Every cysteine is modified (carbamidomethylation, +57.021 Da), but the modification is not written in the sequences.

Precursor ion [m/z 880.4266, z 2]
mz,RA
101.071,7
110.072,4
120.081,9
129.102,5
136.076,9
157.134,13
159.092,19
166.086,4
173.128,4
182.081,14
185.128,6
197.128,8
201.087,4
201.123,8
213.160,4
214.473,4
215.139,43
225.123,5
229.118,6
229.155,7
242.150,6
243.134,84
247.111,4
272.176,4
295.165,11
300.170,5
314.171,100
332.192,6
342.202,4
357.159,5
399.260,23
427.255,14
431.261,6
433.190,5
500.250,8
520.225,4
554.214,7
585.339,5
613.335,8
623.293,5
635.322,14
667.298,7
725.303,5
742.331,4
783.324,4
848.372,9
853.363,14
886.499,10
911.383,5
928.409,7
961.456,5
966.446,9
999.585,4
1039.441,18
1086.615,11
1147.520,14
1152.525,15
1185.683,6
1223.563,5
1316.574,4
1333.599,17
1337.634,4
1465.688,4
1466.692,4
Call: LEAIWGEIHCQQIY
Conf.: 0.99
Alternatives: n/a
Theoretical neutral mass: 1758.8399 Da | Mass error: -0.7 ppm
Interpreted peaks: 182.081: y1 +Y, 295.165: y2 +I, 848.372: y6, 961.456: y7 +I, 1147.520: y9 +GE, 1333.599: y10 +W, 667.298: y10(2+), 243.134: b2 +LE, 314.171: b3 +A, 427.255: b4 +I, 613.335: b5 +W, 1337.634: b11, 1465.688: b12 +Q, 1316.574: y10-NH3, 225.123: b2-H2O, 215.139: a2, 399.260: a4, 585.339: a5, 157.134: internal AI-CO, 185.128: internal AI, 201.087: internal EA, 242.150: internal QI, 272.176: internal IW-CO, 300.170: internal IW, 500.250: internal EAIW, 554.214: internal HCQQ, 101.071: imm Q, 110.072: imm H, 136.076: imm Y, 159.092: imm W, 1466.692: b12 iso1

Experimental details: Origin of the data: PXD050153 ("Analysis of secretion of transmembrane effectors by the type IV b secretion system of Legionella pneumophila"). Sample source (organism): Legionella pneumophila. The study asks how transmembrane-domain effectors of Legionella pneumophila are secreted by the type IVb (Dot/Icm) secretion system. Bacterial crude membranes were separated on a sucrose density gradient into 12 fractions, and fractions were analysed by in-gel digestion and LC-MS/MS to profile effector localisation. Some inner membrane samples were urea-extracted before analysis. Proteolysis was carried out with trypsin. Fragmentation: HCD; instrument: Q Exactive.